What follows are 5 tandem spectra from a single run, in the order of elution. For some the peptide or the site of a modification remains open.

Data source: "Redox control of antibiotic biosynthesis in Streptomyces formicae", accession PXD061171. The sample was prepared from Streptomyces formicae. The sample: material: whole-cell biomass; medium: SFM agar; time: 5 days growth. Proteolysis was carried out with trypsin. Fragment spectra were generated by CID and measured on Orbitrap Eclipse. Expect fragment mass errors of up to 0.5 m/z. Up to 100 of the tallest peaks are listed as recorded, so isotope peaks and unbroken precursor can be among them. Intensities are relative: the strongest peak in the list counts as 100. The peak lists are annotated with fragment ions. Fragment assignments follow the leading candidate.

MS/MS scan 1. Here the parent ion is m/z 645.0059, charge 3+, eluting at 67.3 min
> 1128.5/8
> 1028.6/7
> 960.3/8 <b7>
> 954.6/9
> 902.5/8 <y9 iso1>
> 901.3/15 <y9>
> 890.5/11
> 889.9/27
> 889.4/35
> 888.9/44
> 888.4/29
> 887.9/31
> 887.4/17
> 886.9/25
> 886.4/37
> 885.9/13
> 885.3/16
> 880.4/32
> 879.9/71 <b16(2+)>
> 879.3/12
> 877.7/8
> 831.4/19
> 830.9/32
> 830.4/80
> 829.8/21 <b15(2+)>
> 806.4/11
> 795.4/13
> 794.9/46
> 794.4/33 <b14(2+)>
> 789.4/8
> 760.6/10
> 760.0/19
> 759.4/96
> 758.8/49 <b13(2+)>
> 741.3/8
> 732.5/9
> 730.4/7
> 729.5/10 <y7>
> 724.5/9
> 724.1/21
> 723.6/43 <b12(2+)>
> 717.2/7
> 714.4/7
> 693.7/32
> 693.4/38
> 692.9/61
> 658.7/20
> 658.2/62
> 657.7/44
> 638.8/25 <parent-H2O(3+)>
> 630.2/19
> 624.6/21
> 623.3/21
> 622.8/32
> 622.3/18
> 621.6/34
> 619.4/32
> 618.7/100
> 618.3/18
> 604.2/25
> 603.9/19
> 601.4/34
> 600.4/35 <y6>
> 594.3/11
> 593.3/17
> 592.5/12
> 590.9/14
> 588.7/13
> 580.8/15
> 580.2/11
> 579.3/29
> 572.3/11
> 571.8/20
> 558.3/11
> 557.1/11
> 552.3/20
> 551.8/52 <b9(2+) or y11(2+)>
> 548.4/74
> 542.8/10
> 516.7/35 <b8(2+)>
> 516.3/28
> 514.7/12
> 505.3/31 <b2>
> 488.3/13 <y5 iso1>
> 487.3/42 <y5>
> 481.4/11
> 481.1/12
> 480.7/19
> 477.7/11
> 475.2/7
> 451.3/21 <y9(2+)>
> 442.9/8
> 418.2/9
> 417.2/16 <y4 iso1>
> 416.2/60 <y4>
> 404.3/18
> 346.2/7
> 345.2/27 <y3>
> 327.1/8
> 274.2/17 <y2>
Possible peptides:
1) (+304.21)-EAPGGDEAATELAAAVR at M+1 (confident)
Share of listed intensity explained: 26%; Source protein: Putative conserved membrane protein (KY5_1308c, A0A291Q4A2); Position in protein: 109-125; Stretches of unproven order: E1-A2, P3-E7, A9-T10

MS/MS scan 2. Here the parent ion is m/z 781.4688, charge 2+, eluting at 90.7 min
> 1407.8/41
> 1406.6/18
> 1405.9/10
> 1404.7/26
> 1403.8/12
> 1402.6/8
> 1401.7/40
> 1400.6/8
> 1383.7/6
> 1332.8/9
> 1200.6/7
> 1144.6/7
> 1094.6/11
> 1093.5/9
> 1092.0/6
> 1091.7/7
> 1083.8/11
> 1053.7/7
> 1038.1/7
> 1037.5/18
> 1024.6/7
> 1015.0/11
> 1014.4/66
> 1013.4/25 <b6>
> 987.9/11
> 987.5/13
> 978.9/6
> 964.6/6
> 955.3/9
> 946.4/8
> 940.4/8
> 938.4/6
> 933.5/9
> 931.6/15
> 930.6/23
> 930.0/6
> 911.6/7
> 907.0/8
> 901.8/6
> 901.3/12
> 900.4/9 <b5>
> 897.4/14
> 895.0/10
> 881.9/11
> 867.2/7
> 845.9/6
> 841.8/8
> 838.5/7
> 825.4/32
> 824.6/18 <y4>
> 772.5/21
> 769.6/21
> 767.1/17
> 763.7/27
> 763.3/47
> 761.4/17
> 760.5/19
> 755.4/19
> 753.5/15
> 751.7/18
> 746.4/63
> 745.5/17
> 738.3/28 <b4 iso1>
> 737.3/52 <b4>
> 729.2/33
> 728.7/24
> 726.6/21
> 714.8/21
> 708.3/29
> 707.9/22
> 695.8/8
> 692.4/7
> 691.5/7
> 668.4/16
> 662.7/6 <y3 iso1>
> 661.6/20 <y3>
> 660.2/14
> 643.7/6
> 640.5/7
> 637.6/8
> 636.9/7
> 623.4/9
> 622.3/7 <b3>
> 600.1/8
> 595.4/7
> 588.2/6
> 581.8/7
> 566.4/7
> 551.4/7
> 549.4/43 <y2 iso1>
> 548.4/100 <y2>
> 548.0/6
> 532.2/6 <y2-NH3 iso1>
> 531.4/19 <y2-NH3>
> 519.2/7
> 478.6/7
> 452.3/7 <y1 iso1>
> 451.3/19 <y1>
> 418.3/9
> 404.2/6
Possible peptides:
1) (+304.21)-GFLDYLPK(+304.21) at M+1 (likely)

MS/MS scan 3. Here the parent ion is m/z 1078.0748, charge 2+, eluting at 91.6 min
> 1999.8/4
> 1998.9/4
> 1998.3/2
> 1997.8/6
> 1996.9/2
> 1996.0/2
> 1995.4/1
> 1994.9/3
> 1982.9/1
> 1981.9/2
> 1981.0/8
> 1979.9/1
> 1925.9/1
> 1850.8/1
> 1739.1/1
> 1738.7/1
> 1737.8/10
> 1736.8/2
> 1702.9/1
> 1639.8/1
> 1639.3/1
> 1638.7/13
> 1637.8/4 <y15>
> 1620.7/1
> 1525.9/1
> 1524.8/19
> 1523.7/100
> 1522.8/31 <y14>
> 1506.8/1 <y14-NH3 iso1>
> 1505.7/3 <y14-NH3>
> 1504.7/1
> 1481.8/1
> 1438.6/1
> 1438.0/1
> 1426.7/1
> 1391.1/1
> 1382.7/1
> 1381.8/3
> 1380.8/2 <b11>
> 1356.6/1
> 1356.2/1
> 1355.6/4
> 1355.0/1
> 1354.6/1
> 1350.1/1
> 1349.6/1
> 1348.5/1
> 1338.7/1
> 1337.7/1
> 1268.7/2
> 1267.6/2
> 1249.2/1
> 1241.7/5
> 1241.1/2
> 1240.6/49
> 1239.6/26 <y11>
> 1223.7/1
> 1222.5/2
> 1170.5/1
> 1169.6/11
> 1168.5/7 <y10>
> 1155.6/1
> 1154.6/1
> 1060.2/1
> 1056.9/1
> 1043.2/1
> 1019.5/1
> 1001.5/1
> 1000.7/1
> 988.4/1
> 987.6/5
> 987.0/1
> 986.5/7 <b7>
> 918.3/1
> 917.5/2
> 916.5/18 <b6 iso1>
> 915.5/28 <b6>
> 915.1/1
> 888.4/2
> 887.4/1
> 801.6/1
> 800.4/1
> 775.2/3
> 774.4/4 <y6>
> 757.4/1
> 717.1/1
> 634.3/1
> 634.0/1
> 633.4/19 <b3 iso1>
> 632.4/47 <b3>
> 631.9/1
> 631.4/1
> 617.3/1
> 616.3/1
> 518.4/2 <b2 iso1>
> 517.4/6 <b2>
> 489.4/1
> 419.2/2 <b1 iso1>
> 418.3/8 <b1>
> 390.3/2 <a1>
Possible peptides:
1) (+304.21)-LVDPADAPALLGTYYDR at M+1 (confident)
Share of listed intensity explained: 41%; Source protein: Enhanced intracellular survival protein (KY5_3702, A0A291QA97); Position in protein: 159-175; Stretches of unproven order: P4-D6, P8-L11, G12-R17

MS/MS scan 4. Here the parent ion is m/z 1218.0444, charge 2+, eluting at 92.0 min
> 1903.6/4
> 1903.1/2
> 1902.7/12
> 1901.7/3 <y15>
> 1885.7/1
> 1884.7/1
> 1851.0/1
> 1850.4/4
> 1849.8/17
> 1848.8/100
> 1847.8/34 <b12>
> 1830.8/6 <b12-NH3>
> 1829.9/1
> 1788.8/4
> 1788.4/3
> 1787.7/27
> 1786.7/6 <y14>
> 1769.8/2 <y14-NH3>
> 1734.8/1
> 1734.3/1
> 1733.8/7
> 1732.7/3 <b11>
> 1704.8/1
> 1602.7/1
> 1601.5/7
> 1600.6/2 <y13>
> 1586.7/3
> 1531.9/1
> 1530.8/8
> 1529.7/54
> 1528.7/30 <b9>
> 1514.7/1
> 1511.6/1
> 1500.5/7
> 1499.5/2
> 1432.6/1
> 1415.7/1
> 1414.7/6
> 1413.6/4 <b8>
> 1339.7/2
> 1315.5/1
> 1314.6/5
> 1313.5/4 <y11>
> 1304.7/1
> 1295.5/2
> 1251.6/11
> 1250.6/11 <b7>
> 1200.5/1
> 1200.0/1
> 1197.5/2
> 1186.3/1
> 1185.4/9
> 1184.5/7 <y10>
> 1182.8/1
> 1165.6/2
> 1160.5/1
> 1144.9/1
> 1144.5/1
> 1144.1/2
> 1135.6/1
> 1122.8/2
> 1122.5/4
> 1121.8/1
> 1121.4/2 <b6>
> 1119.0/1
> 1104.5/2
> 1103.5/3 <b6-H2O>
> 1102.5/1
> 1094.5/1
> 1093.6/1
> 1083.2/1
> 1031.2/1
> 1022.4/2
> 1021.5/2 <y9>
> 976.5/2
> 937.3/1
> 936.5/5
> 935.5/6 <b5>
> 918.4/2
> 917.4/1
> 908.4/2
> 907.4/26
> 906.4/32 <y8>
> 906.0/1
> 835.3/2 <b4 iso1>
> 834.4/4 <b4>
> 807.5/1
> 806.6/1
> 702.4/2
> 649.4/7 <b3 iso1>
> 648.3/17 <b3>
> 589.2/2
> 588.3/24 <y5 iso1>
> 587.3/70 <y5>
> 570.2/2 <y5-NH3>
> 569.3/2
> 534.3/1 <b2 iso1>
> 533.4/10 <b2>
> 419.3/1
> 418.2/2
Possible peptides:
1) (+304.21)-IDDWTWEYDGFDPADER at M+1 (confident)
Share of listed intensity explained: 42%; Source protein: Trehalose-6-phosphate phosphatase (KY5_7210, A0A291QKY6); Position in protein: 5-21; Stretches of unproven order: I1-D2, G10-F11, P13-R17

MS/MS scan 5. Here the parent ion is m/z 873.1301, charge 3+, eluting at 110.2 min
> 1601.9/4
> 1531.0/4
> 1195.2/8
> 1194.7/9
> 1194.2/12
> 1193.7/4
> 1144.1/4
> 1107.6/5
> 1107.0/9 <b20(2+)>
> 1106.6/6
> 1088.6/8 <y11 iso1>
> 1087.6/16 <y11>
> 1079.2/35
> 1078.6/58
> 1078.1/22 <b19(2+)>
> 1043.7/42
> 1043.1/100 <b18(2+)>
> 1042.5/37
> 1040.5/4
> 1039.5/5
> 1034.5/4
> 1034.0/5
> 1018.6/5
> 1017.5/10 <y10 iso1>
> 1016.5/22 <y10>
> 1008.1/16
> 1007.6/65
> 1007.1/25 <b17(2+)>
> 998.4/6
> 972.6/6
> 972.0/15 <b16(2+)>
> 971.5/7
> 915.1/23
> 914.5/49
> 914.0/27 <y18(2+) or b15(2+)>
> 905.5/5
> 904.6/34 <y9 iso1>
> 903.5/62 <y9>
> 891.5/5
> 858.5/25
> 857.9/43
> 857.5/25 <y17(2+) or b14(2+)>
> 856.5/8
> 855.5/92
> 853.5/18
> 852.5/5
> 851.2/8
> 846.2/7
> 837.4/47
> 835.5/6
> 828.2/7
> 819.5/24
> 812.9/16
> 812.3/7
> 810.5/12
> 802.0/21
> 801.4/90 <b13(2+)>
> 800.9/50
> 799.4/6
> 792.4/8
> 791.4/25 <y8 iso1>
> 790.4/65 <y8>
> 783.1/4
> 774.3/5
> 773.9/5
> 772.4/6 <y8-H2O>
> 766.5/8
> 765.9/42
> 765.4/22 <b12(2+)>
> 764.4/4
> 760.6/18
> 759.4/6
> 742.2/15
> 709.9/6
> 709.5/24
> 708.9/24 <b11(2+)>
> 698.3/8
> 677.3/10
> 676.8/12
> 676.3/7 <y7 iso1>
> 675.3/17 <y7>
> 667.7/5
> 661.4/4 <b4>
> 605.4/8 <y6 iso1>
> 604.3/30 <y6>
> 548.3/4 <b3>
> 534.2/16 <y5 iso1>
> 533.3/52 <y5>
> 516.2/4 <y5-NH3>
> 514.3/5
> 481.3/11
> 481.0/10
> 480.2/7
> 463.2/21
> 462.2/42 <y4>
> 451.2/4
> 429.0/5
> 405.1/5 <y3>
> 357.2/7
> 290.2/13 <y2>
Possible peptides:
1) (+304.21)-SGVLELPTEDALALLDAAAGDDR at M+1 (confident)
Share of listed intensity explained: 43%; Source protein: Malonyl CoA-acyl carrier protein transacylase (KY5_7334, A0A291QLB3); Position in protein: 3828-3850; Stretches of unproven order: S1-V3, E5-A11, D22-R23